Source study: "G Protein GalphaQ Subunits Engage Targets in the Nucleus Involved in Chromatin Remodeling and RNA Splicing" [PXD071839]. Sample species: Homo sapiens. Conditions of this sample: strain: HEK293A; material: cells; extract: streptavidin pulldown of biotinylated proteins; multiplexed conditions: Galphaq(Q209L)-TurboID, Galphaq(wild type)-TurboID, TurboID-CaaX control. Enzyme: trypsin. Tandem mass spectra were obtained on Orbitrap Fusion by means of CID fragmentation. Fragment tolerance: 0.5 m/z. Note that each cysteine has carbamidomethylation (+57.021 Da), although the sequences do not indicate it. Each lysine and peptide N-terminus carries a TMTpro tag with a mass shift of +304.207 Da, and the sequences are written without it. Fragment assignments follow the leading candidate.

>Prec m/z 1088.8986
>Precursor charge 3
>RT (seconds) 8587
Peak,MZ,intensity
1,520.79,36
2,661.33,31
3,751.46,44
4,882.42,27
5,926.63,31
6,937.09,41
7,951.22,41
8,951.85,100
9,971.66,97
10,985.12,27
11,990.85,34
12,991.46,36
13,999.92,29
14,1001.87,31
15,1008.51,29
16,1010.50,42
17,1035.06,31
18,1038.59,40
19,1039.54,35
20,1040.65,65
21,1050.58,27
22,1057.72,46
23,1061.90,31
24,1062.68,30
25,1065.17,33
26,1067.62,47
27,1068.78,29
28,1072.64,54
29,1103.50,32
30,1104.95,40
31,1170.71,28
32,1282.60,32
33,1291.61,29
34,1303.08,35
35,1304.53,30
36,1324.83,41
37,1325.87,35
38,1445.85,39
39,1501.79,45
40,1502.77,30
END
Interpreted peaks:
y8 926.63
y24++ 1303.08
b4 661.33
b8 1040.65
b17++ 999.92
b22++ 1291.61
Potential peptides:
* SPGDGHNAPVEGPEGEYVELLEVTLPVR | tentative, 60%
Measured neutral mass: 3263.674 Da